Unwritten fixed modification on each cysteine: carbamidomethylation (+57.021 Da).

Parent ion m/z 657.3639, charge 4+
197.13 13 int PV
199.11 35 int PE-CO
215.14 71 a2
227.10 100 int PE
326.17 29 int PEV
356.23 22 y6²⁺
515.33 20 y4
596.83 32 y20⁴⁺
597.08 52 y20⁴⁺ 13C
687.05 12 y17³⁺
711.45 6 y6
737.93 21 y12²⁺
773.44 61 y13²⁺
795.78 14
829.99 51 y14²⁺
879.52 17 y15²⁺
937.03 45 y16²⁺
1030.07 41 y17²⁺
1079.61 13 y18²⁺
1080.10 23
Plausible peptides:
#1 ELPEVWDVLAEVIREHPVLLNR (confidence 0.90)
Molecular formula: C120H192N32O34 | Calculated monoisotopic mass: 2625.4279 Da | Precursor error: -0.5 ppm | From protein: DNA-directed RNA polymerase subunit beta' (rpoC, Q88QP1) | Location: 404-425 | Measured neutral mass: 2625.426 Da

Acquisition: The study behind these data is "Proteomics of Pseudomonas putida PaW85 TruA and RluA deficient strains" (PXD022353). In terms of species, the sample is from Pseudomonas putida KT2440. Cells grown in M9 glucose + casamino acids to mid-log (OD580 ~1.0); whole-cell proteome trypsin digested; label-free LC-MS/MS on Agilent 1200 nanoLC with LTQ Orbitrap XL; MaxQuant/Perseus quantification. The sample: strain: PaW85 (KT2440 isogenic); material: whole cells; genotype: truA deletion; medium: M9 glucose + casamino acids; time: mid-log phase. Protein digestion was performed with trypsin. Recorded on LTQ Orbitrap XL.